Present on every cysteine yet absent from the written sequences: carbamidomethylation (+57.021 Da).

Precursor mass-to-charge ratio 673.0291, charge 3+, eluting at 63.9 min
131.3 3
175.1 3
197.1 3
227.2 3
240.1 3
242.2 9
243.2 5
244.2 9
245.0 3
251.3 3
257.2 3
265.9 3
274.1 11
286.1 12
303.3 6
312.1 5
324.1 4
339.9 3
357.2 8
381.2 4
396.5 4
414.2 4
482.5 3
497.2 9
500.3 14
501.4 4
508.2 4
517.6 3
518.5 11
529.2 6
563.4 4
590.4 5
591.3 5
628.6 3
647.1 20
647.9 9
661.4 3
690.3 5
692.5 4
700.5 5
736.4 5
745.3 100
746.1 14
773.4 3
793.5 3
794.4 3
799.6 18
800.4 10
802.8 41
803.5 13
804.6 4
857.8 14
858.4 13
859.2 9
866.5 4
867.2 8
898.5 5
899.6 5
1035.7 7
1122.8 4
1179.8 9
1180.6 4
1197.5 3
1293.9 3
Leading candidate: GDIQDPVLGSHVVTVPEVR
Reliability: firm
Modifications: none | Calculated mass: 2016.0640 Da | Precursor mass error: +0.7 ppm | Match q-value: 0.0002 | Source protein: Ribosome-binding factor A (rbfA, A9W681) | Position in protein: 32-50 | Neutral mass: 2016.065 Da | Residues whose order the peaks leave open: G1-I3, P6-V7, T14-V15, P16-E17
Peak labels:
* 175.1 = y1
* 257.2 = y2-NH3
* 274.1 = y2
* 286.1 = b3
* 414.2 = b4
* 497.2 = y14+++
* 500.3 = y4
* 501.4 = y4 isotope
* 518.5 = y9++
* 529.2 = b5
* 590.4 = y11++
* 647.1 = y12++
* 700.5 = y6
* 745.3 = y14++
* 799.6 = y7
* 800.4 = y7 isotope
* 802.8 = y15++
* 857.8 = y16-H2O++ or y16-NH3++
* 866.5 = y16++
* 898.5 = y8
* 1035.7 = y9
* 1122.8 = y10
* 1179.8 = y11
* 1180.6 = y11 isotope

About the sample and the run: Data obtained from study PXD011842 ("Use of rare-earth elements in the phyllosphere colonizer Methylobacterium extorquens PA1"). Biological source: Methylorubrum extorquens PA1. Conditions of this sample: strain: PA1; material: bacterial cells. The proteins had been digested by trypsin. Fragmentation was carried out by HCD, with Orbitrap Fusion as the instrument. Fragment m/z values are accurate only to about 0.5.